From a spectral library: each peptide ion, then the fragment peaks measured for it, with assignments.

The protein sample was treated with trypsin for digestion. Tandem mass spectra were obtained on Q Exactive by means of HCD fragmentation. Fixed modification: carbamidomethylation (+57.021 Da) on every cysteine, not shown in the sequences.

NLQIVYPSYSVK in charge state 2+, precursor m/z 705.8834
101.0711=72 = immonium Q
110.0713=12
120.0809=6
129.0654=8
129.1018=10 = y1-H2O
130.0859=13 = y1-NH3
131.1176=8
136.0754=58 = immonium Y
141.1016=5
142.1219=7
147.1118=18 = y1
152.1061=6
155.1178=14
167.0817=6 = PS-H2O internal
169.1331=8
175.1183=8
183.1123=21
185.0909=6 = PS internal
187.1434=22
196.1436=10
197.1287=19
200.1387=100 = a2
211.1071=8 = b2-NH3
214.1544=20 = LQ-CO internal
215.1384=10
224.1389=9
228.1335=40 = b2
233.1291=6
235.1429=6
242.1496=34 = LQ internal
245.1605=7
252.1337=5
297.1544=5
310.2114=7
321.1556=6
322.1386=10
323.2044=5
330.1441=16 = YPS-H2O internal
333.2127=16 = y3
338.1807=8 = b3-H2O
339.1645=22 = b3-NH3
341.2189=7 = QIV internal
348.1547=8 = YPS internal
356.1919=78 = b3
365.2162=9
417.1749=13
435.1848=12 = PSYS internal
469.2744=11 = b4
496.2727=14 = y4
516.2448=13
534.2496=5
583.3090=20 = y5
627.3810=11
680.3599=89 = y6
783.8801=5
812.8996=7
843.4229=46 = y7
893.9288=7
942.4896=45 = y8
1006.5496=6
1055.5745=19 = y9
1056.5585=11
1183.6201=6
1355.2457=6
Match confidence: 99%

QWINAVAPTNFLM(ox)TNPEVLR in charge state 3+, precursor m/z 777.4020
101.0712=7 = a1
102.0550=7 = immonium E
104.0532=8 = immonium M
110.0716=12
120.0808=100 = immonium F
129.1025=14
130.0862=6
136.0755=31
141.1019=6 = AP-CO internal
147.1125=12
159.0917=10 = immonium W
169.0969=7 = AP internal
171.1129=9 = AV internal
175.1189=22 = y1
177.1021=11
180.1009=7
181.0961=7 = PT-H2O internal
183.1128=6
183.1488=6
186.0875=7 = NA internal
187.1436=9
199.1076=8 = PT internal
200.1396=6 = IN-CO internal
201.1226=7
205.0972=7
216.0980=6 = TN internal
227.1021=8 = PE internal
228.1332=14 = IN internal
233.1640=7
246.0907=6
262.1180=12 = NF internal
270.1215=8
285.1557=8 = NAV internal
287.1496=11 = a2
288.2029=12 = y2
295.1401=15 = PTN-H2O internal
299.1708=8 = INA internal
313.1503=15 = PTN internal
315.1448=10 = b2
326.1695=6 = PEV internal
387.2706=11 = y3
460.2192=9 = PTNF internal
531.2522=7
548.2575=9
587.3140=10
595.2922=6 = b5-H2O
596.2757=19
613.3711=42 = y5
614.8150=10
650.3293=7
694.3653=7 = b6-H2O
695.3585=6
712.3776=6 = b6
727.4089=14 = y6
744.3690=7
760.4217=7
765.4036=11 = b7-H2O
766.3958=10
783.4117=9 = b7
828.4575=29 = y7
911.4915=18 = y8-CH4SO
975.4906=14 = y8
1024.5760=7 = y9-CH4SO
1088.5719=9 = y9
Match confidence: 99%

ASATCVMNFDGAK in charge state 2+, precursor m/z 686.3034
101.0711=13
104.0524=10 = immonium M
110.0711=10
115.0868=9
119.0812=27
120.0808=13 = immonium F
127.0863=8
129.1019=37 = y1-H2O
130.0858=25 = y1-NH3
131.0812=28 = a2
133.0425=22 = immonium C(cam)
136.0751=9
141.0658=23 = b2-H2O
141.1018=8
143.0806=26
143.1174=12
145.0967=16 = AT-CO internal
147.1128=44 = y1
155.0810=13 = AT-H2O internal
159.0759=47 = b2
167.0803=23
169.0964=9
171.1126=12
173.0918=22 = AT internal
183.0750=8
187.1069=8
197.1278=25
200.1024=17
212.1022=51 = b3-H2O
224.1021=17
227.1012=13
230.1135=10 = b3
232.1100=27 = CV-CO internal
242.1129=19
242.1489=58
244.0744=12 = TC-H2O internal
260.1052=16 = CV internal
262.0855=28 = TC internal
270.1438=10
275.1703=71 = y3
285.1563=8
299.1703=8
313.1487=15 = b4-H2O
313.1862=13
315.1103=14 = ATC-H2O internal
331.1603=10 = b4
331.2332=10
333.1205=10 = ATC internal
361.1527=10 = TCV internal
382.1700=8
390.1976=26 = y4
446.2573=14
455.2159=10
520.7687=11
537.2632=23 = y5
634.2845=8 = y6-NH3
651.3083=38 = y6
782.3452=100 = y7
785.4310=24
881.4144=60 = y8
929.4819=26
1041.4443=37 = y9
1129.5740=10
1142.4778=9
Match confidence: 99%

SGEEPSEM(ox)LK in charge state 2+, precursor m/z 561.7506
102.0550=80 = immonium E
105.0660=29
110.0710=77
117.0659=32 = a2
129.1017=42 = y1-H2O
130.0494=16
130.0863=33 = y1-NH3
136.0758=28
145.0601=88 = b2
145.0705=10
147.1121=48 = y1
159.0760=11
167.0813=9
171.0762=19
187.0706=40
199.0698=12
207.0873=9
216.0972=12
217.0818=12
225.0981=22
234.1445=14
238.0818=15
241.0805=39
246.0995=29
246.1809=16
256.0916=12 = b3-H2O
259.0929=27
260.1240=32
260.1969=18 = y2
264.1088=10
268.1288=10
274.1030=73 = b3
276.1081=17
294.1180=18
296.1247=13 = EPS-H2O internal
314.1318=11 = EPS internal
328.6823=13 = y6-CH4SO(2+)
329.1565=26
335.1729=17
351.6806=10 = y6-H2O(2+)
357.1763=38
360.6845=49 = y6(2+)
397.1729=12
403.1443=12 = b4
407.2318=13 = y3
461.1687=13 = PSEM(ox) internal
503.7533=10
536.2763=11 = y4
546.2560=10
559.3056=11 = y5-CH4SO
574.2479=17
596.2728=13
623.3080=24 = y5
624.2992=13
656.3555=81
674.7295=9
720.3561=100 = y6
731.4070=41
738.3454=11
761.3278=10
766.3470=40
794.3594=9
806.2765=11
831.3901=16 = y7-H2O
Match confidence: 99%

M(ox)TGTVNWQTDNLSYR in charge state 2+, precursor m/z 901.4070
112.0755=22
120.0807=14
129.0657=22
129.1022=39
136.0750=22 = immonium Y
145.0603=17
147.1124=17
157.0968=23
169.0970=15
171.0760=14
173.1275=16 = TV-CO internal
175.1188=45 = y1
183.1482=100
185.0918=22 = b2-CH4SO
187.1440=13
201.1230=12 = TV internal
204.1339=28
211.1443=41
214.1179=12 = VN internal
215.1389=16
216.0966=18
221.0953=16 = a2
226.1167=18
240.1338=17
242.1133=18 = b3-CH4SO
249.0897=87 = b2
262.0842=15
284.1590=18
294.1811=50
312.1897=48
313.1509=23
325.1493=13
338.1824=26 = y2
341.1808=16
371.1381=17
389.1460=70 = b4-H2O
398.2400=17
407.1576=29 = b4
425.2171=44 = y3
425.2714=15
426.2345=12
442.1541=19
460.2191=30
488.2126=31 = b5-H2O
538.2957=12 = y4
652.3390=58 = y5
749.3480=12 = y6-H2O
767.3664=31 = y6
868.4092=58 = y7
978.4584=15 = y8-H2O
979.4425=32 = y8-NH3
996.4705=70 = y8
997.4614=24
1073.4640=29
1074.4626=40
1075.4807=17
1160.4927=24
1161.5004=26
1162.4886=12
1182.5543=52 = y9
1183.5367=27
1279.5334=14
1296.5933=63 = y10
1375.5964=12
Match confidence: 99%

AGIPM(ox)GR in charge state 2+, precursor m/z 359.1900
101.0710=4 = a2
110.0712=5
113.0708=8
116.0707=3
117.0652=5
120.0804=4
129.0653=7 = b2
129.1019=12
130.0858=9
131.0811=9
136.0751=10
141.0653=8
143.1172=12
145.0602=11
145.0965=6
147.1120=19
158.0919=8 = y1-NH3
159.0760=9
159.1122=6
166.0603=4
171.0754=3
171.1118=5
173.0914=5
175.1183=36 = y1
181.0959=3
185.1643=7
187.1433=4
199.1790=9
206.6180=29 = y4-CH4SO(2+)
213.1593=3
214.1541=3 = a3
216.0962=3
232.1400=6 = y2
235.1180=3
238.1172=4
238.6170=45 = y4(2+)
242.1125=3
242.1483=6 = b3
244.1648=4
245.0952=3
255.1429=4
258.1446=5
262.1383=4
271.1759=8
276.1583=5
288.2021=13
298.1487=3
312.6942=22
315.1741=12 = y3-CH4SO
352.1964=4
379.1757=7 = y3
387.2694=17
389.2377=4
394.2159=5
395.2020=6
412.2288=100 = y4-CH4SO
412.2843=4
417.2430=3
458.3065=21
476.2260=54 = y4
546.2832=5
559.3566=13
573.3572=3
617.3177=4
Match confidence: 95%